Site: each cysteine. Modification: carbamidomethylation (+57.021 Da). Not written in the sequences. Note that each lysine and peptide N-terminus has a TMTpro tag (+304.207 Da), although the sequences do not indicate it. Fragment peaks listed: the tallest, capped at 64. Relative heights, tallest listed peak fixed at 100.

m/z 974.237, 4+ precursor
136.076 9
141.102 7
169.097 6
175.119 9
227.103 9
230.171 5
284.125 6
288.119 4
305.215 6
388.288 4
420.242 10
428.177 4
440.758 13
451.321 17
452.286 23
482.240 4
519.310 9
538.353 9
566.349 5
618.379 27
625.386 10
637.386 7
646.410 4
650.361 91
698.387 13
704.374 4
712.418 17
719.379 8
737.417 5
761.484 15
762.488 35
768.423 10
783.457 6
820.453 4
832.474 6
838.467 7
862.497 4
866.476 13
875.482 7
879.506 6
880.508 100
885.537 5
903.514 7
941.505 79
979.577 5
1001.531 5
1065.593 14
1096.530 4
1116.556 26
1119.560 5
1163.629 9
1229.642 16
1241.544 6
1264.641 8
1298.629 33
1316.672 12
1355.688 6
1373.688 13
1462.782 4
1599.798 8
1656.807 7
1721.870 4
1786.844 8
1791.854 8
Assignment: FPTSTYDLSGPEGPGPFEASQSAESAVPASSSK
Assignment confidence: very high
PTMs: only the fixed ones | Elemental formula: C159[13C]14H263N37[15N]4O60 | Theoretical neutral mass: 3892.9140 Da | Intensity explained: 41% | Cleavages seen: 17 of 32 | Protein match: Microtubule-associated protein 1A (Map1a, Q9QYR6) | Location: 767-799 | Protein's organism: Mus musculus | Residues the ladder does not order: P2-S4, P11-E12, P14-A26
Fragment ions: imm(Y) (136.08) | GPE internal (284.13) | EAS internal (288.12) | tag ion (305.22) | y6++ (440.76) | y1 (451.32) | b1 (452.29) | y2 (538.35) | y3 (625.39) | y12-NH3++ (704.37) | y4 (712.42) | b4 (737.42) | y5 (783.46) | b5-H2O (820.45) | b5 (838.47) | y6-H2O (862.50) | y6 (880.51) | y7 (979.58) | b6 (1001.53) | b7 (1116.56) | y20++ (1119.56) | b8 (1229.64) | b9 (1316.67) | b10-H2O (1355.69) | b10 (1373.69) | b12 (1599.80) | b13 (1656.81)

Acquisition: Material from Mus musculus was analysed. Conditions of this sample: extract: streptavidin-enriched biotinylated proteins; fraction: fraction 5. Proteins were digested with trypsin. The fragmentation method was HCD.